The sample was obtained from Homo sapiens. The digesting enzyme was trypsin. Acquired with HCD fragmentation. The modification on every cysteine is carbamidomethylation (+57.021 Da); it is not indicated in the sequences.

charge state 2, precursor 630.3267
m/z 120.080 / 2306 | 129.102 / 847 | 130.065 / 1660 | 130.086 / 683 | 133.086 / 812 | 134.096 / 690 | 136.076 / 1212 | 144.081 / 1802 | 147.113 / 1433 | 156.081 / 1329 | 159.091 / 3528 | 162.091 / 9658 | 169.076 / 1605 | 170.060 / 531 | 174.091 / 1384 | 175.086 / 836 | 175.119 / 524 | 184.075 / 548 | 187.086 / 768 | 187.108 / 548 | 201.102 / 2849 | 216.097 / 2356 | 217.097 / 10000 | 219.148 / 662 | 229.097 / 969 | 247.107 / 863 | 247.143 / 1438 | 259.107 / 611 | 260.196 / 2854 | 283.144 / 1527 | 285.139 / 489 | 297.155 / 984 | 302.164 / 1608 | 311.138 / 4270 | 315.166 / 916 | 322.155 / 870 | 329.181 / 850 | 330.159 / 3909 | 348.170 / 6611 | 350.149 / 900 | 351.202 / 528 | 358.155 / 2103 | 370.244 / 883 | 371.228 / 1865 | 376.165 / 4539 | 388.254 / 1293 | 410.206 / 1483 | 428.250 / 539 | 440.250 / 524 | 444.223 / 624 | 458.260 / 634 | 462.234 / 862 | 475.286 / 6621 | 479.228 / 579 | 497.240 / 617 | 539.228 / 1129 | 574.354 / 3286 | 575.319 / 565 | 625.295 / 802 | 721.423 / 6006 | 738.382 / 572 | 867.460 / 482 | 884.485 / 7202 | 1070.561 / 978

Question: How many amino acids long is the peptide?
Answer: It contains 9 residues.

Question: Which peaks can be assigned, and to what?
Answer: 147.113 -> y1 | 260.196 -> y2 | 388.254 -> y3 | 475.286 -> y4 | 574.354 -> y5 | 721.423 -> y6 | 884.485 -> y7 | 1070.561 -> y8 | 376.165 -> b2 | 539.228 -> b3 | 129.102 -> y1-18 | 130.086 -> y1-17 | 370.244 -> y3-18 | 371.228 -> y3-17 | 458.260 -> y4-17 | 867.460 -> y7-17 | 358.155 -> b2-18 | 162.091 -> a1 | 348.170 -> a2 | 187.108 -> int VS | 216.097 -> int SQ | 219.148 -> int FV-28 | 247.143 -> int FV | 283.144 -> int YF-28 | 297.155 -> int VSQ-18 | 311.138 -> int YF | 315.166 -> int VSQ | 322.155 -> int WY-28 | 329.181 -> int SQL | 350.149 -> int WY | 410.206 -> int YFV | 428.250 -> int VSQL | 462.234 -> int FVSQ | 497.240 -> int YFVS | 120.080 -> Imm-F | 136.076 -> Imm-Y | 159.091 -> Imm-W

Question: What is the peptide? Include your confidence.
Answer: (+42.01)-FWYFVSQLK, 0.99

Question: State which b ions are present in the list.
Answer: b2 and b3.

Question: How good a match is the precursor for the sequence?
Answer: theoretical_mz=630.3266; error=+0.2 ppm.